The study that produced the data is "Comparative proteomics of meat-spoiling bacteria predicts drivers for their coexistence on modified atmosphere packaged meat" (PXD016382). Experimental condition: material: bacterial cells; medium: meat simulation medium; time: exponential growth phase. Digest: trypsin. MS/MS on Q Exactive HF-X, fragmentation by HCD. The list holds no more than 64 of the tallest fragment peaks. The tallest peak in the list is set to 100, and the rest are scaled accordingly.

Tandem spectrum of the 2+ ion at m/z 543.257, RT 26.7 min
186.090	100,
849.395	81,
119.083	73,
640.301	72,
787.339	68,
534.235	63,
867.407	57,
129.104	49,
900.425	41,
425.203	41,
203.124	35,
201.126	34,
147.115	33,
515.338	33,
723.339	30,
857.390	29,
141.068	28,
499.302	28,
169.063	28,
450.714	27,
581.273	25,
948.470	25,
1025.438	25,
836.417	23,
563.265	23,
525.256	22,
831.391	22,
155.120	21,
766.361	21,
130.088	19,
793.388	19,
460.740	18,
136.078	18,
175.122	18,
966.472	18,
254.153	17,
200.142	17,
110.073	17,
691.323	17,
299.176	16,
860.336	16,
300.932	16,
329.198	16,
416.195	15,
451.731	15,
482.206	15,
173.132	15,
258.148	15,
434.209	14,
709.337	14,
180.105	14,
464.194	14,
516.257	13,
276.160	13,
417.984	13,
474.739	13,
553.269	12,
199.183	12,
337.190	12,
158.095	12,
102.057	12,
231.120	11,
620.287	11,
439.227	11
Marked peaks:
147.12: y1+ +K
276.16: y2+ +E
439.23: y3+ +Y
553.27: y4+ +N
640.30: y5+ +S
787.34: y6+ +M(ox)
900.43: y7+ +I
450.71: y7++
186.09: b2+ +AN
299.18: b3+ +I
129.10: y1-H2O+
130.09: y1-NH3+
258.15: y2-H2O+
723.34: y6-CH4SO+
169.06: b2-NH3+
158.10: a2+
102.06: imm E
136.08: imm Y
Best candidate: ANIM(ox)SNYEK
Confidence in the match: near certain, 99%
Theoretical neutral mass: 1084.4859 Da
Backbone bonds with an ion: 7 of 8
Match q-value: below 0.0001